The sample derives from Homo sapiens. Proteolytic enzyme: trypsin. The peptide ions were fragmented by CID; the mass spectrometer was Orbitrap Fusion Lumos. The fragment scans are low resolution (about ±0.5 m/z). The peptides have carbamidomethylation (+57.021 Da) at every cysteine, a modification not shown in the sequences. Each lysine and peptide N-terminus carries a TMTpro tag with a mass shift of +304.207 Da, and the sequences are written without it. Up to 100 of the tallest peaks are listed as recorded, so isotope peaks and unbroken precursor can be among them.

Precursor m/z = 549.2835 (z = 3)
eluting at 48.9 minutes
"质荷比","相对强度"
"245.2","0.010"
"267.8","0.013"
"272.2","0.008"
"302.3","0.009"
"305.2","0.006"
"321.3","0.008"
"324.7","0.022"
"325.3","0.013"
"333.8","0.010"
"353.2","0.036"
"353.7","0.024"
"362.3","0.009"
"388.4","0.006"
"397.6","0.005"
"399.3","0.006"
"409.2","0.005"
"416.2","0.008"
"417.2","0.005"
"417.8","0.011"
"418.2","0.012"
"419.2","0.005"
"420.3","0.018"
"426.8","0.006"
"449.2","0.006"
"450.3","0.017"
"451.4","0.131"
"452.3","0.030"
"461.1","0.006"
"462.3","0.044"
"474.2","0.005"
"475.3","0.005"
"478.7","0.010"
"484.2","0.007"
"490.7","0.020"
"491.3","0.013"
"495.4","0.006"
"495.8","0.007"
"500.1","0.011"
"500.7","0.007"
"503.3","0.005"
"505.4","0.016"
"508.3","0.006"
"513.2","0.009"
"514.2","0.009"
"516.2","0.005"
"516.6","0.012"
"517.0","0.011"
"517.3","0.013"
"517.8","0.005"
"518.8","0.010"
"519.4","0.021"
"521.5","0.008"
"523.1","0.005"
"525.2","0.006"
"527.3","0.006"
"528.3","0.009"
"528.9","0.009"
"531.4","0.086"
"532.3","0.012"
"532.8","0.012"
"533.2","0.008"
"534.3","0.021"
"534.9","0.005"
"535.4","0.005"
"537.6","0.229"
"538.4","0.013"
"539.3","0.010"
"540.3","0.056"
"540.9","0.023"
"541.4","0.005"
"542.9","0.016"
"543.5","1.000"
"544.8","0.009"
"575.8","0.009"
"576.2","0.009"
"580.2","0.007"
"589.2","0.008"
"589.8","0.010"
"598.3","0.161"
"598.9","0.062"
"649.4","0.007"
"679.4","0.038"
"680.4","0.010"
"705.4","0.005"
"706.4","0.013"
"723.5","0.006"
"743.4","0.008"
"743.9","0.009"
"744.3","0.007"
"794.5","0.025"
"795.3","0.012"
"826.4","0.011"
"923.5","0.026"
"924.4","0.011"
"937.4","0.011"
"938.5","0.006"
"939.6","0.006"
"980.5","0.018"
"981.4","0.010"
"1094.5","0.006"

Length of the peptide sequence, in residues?
Residues: 9.

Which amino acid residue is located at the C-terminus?
Lysine, K.

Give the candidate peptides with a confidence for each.
DVCDEGNTK (99%)

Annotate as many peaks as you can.
451.4 -> y1+; 452.3 -> y1+ isotope; 462.3 -> b5++; 490.7 -> b6++; 519.4 -> b2+; 543.5 -> p-H2O+++; 598.3 -> b8++; 679.4 -> b3+; 680.4 -> b3+ isotope; 794.5 -> b4+; 795.3 -> b4+ isotope; 923.5 -> b5+; 924.4 -> b5+ isotope

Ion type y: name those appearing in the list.
y1.

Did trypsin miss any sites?
No site was missed.